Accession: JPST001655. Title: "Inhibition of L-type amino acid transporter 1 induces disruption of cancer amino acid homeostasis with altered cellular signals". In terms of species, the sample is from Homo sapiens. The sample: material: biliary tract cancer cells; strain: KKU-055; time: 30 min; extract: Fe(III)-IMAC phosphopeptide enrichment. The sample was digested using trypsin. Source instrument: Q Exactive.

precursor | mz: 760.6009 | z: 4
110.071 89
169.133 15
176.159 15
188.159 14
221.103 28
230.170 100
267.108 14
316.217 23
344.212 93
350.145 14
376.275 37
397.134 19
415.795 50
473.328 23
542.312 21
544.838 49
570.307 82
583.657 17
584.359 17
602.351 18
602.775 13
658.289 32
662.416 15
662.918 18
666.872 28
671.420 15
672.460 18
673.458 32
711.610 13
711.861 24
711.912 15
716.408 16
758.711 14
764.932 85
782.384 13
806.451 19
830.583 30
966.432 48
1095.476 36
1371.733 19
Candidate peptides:
  [TMT6plex]-NPEPDS[Phospho]DEHT[Phospho]PVEDEEPK[TMT6plex]K[TMT6plex] | high, 99%
Modified residues: a TMT 6/10/11-plex tag on the N-terminus, phosphorylation on S6, phosphorylation on T10, a TMT 6/10/11-plex tag on K18 and a TMT 6/10/11-plex tag on K19
Mass error: -0.7 ppm
Share of listed intensity explained: 70%
Bond coverage: 10 of 18
Neutral mass: 3038.374 Da
Fragment annotation: {"imm(H)": 110.071, "tag ion": 230.170, "int(EH)": 267.108, "a1": 316.217, "b1": 344.212, "y1": 376.275, "y3++": 415.795, "a3": 542.312, "y5++": 544.838, "b3": 570.307, "int(EPK[TMT6plex])": 584.359, "y6++": 602.351, "y7++": 666.872, "y8++": 716.408, "y9++": 764.932, "b5": 782.384, "y10-H3PO4++": 806.451, "y3": 830.583, "b7-H3PO4": 966.432, "b8-H3PO4": 1095.476}